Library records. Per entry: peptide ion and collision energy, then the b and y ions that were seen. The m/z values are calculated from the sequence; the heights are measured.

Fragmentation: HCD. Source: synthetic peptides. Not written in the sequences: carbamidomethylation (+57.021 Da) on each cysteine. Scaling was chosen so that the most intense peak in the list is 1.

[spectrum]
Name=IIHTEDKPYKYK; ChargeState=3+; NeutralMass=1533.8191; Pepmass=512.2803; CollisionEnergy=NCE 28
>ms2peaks
147.113,0.026 = y1
227.175,0.131 = b2
310.176,0.038 = y2
349.697,0.185 = y5^2+
364.234,0.110 = b3
413.745,0.119 = y6^2+
419.227,0.030 = b7^2+
438.271,0.021 = y3
465.282,0.019 = b4
467.753,0.013 = b8^2+
471.258,0.073 = y7^2+
535.779,0.023 = y8^2+
586.303,0.234 = y9^2+
594.325,0.033 = b5
601.334,0.021 = y4
613.332,0.027 = b10^2+
654.833,1.000 = y10^2+
694.864,0.024 = b11^2+
698.387,0.208 = y5
709.352,0.106 = b6
711.375,0.179 = y11^2+
826.482,0.021 = y6
837.446,0.042 = b7
1070.552,0.016 = y8
1171.599,0.027 = y9

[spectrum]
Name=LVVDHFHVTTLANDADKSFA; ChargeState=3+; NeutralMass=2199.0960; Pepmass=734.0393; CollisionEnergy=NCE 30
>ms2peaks
213.160,1.000 = b2
237.123,0.255 = y2
312.228,0.091 = b3
324.155,0.080 = y3
424.724,0.619 = b7^2+
427.255,0.069 = b4
452.250,0.308 = y4
474.259,0.471 = b8^2+
524.782,0.473 = b9^2+
564.314,0.078 = b5
575.306,0.827 = b10^2+
631.848,0.231 = b11^2+
638.314,0.336 = y6
667.367,0.204 = b12^2+
711.382,0.502 = b6
724.388,0.093 = b13^2+
753.341,0.238 = y7
781.902,0.169 = b14^2+
817.420,0.068 = b15^2+
818.902,0.061 = y15^2+
848.441,0.638 = b7
867.384,0.673 = y8
874.934,0.088 = b16^2+
887.431,0.105 = y16^2+
938.421,0.739 = y9
944.945,0.125 = y17^2+
947.510,0.303 = b8
982.497,0.161 = b18^2+
994.479,0.285 = y18^2+
1048.557,0.120 = b9
1051.505,0.168 = y10
1149.605,0.131 = b10
1152.553,0.192 = y11
1253.601,0.201 = y12

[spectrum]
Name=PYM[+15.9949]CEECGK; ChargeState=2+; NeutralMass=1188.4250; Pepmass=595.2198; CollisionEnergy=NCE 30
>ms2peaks
147.113,0.318 = y1
204.134,0.348 = y2
261.123,0.271 = b2
364.165,0.490 = y3
408.159,0.285 = b3
493.208,0.262 = y4
782.281,0.558 = y6
929.316,1.000 = y7
1092.380,0.607 = y8

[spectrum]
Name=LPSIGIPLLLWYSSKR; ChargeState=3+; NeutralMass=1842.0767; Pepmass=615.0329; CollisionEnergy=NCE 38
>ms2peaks
175.119,0.283 = y1
211.144,0.398 = b2
298.176,0.102 = b3
390.246,0.103 = y3
468.282,0.302 = b5
477.278,0.422 = y4
581.366,0.212 = b6
631.866,0.306 = y10^2+
640.341,0.875 = y5
678.419,0.207 = b7
791.503,0.219 = b8
826.421,1.000 = y6
904.587,0.114 = b9
939.505,0.625 = y7
1052.589,0.295 = y8
1262.726,0.554 = y10

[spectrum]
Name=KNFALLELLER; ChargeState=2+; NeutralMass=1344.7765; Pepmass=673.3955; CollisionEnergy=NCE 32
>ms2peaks
175.119,0.284 = y1
243.145,0.219 = b2
304.162,0.079 = y2
390.214,0.137 = b3
417.246,0.110 = y3
461.251,0.138 = b4
530.330,0.304 = y4
574.335,0.164 = b5
609.348,0.006 = y10^2+
659.372,0.459 = y5
687.419,0.093 = b6
772.456,0.855 = y6
816.461,0.043 = b7
885.540,0.762 = y7
929.545,0.033 = b8
956.578,0.843 = y8
1042.630,0.028 = b9
1103.646,0.968 = y9
1171.672,0.022 = b10
1217.689,1.000 = y10

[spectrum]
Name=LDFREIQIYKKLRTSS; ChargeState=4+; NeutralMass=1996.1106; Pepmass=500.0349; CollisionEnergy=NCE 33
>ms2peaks
106.050,0.049 = y1
193.082,0.009 = y2
229.118,0.066 = b2
331.169,0.014 = b5^2+
346.208,0.027 = y6^2+
410.256,0.048 = y7^2+
446.270,0.011 = y11^3+
450.231,0.027 = y4
451.740,0.013 = b7^2+
491.788,0.090 = y8^2+
541.318,0.050 = y13^3+
548.330,0.059 = y9^2+
563.315,0.132 = y5
590.340,0.748 = y14^3+
612.359,0.054 = y10^2+
628.683,1.000 = y15^3+
661.330,0.061 = b5
668.901,0.028 = y11^2+
691.410,0.217 = y6
774.414,0.015 = b6
819.505,0.098 = y7
902.473,0.072 = b7
982.568,0.064 = y8

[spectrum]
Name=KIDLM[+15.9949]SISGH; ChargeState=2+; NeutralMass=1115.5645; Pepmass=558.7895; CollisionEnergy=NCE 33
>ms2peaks
156.077,1.000 = y1
213.098,0.404 = y2
242.186,0.100 = b2
300.130,0.573 = y3
309.170,0.008 = b5^2+
324.145,0.003 = y6^2+
352.686,0.002 = b6^2+
357.213,0.109 = b3
380.687,0.007 = y7^2+
413.214,0.092 = y4
438.200,0.002 = y8^2+
452.744,0.003 = b8^2+
470.297,0.035 = b4
494.742,0.005 = y9^2+
500.246,0.174 = y5
617.333,0.012 = b5
647.282,0.074 = y6
704.365,0.017 = b6
760.366,0.056 = y7
817.449,0.016 = b7
875.393,0.161 = y8
904.481,0.010 = b8
961.502,0.023 = b9
988.477,0.065 = y9

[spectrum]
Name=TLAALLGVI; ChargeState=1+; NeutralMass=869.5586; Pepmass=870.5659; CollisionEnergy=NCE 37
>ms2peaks
132.102,0.035 = y1
215.139,0.592 = b2
231.170,0.044 = y2
286.176,1.000 = b3
357.213,0.592 = b4
470.297,0.106 = b5

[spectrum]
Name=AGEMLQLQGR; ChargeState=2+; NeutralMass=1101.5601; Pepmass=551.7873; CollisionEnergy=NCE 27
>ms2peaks
129.066,0.113 = b2
175.119,0.068 = y1
232.140,0.282 = y2
258.108,0.481 = b3
357.716,0.045 = y6^2+
360.199,0.307 = y3
389.149,0.234 = b4
423.237,0.096 = y7^2+
473.283,0.569 = y4
487.758,0.018 = y8^2+
516.269,0.025 = y9^2+
601.342,1.000 = y5
630.292,0.111 = b6
714.426,0.856 = y6
743.376,0.070 = b7
845.466,0.432 = y7
871.434,0.049 = b8
974.509,0.053 = y8
1031.530,0.022 = y9

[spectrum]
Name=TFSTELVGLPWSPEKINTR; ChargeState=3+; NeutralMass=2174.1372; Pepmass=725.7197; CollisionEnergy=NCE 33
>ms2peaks
175.119,0.472 = y1
249.123,0.344 = b2
276.167,0.012 = y2
316.198,0.021 = y5^2+
336.155,0.070 = b3
390.210,0.044 = y3
429.246,0.079 = y7^2+
472.762,0.095 = y8^2+
503.294,0.058 = y4
565.801,0.032 = y9^2+
614.328,1.000 = y10^2+
631.389,0.107 = y5
670.870,0.135 = y11^2+
699.380,0.315 = y12^2+
805.457,0.130 = y14^2+
857.484,0.519 = y7
869.978,0.060 = y15^2+
920.502,0.089 = y16^2+
944.516,0.387 = y8
964.018,0.192 = y17^2+
1130.595,0.134 = y9
1227.648,0.939 = y10
1340.732,0.026 = y11
1397.754,0.159 = y12
1496.822,0.039 = y13

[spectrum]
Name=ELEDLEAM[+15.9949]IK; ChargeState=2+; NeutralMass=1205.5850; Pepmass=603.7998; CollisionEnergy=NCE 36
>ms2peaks
147.113,0.325 = y1
243.134,0.529 = b2
260.197,0.378 = y2
360.702,0.022 = y6^2+
372.177,0.017 = b3
407.232,0.390 = y3
478.269,1.000 = y4
487.203,0.118 = b4
607.312,0.914 = y5
720.396,0.483 = y6
835.423,0.609 = y7
964.466,0.444 = y8
1077.550,0.024 = y9